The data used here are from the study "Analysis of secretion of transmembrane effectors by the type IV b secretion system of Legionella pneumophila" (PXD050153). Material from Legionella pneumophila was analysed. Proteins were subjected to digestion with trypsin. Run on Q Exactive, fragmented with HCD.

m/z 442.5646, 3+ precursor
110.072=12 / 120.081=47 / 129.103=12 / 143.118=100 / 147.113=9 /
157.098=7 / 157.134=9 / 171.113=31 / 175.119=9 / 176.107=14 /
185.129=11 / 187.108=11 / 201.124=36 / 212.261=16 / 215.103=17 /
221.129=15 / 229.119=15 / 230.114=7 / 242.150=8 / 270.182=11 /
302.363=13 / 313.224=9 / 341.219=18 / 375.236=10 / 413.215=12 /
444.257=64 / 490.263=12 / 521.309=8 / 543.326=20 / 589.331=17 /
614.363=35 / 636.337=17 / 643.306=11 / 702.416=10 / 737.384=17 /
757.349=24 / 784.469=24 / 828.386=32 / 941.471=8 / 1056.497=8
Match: GLVDLANTEHEK
Estimated confidence: 99%
Runners-up: none
Mods: none
Molecular formula: C56H92N16O21
Matched intensity: 35%
Bonds covered: 8 of 11
Neutral mass: 1324.672 Da
Order taken from the database: G1-L2, T8-E9, H10-E11
Labelled peaks: y1+ (147.113), y3+ (413.215), y5+ (643.306), y6+ (757.349), y7+ (828.386), y8+ (941.471), y9+ (1056.497), b2+ (171.113), b3+ (270.182), y1-H2O+ (129.103), a2+ (143.118), H immonium (110.072)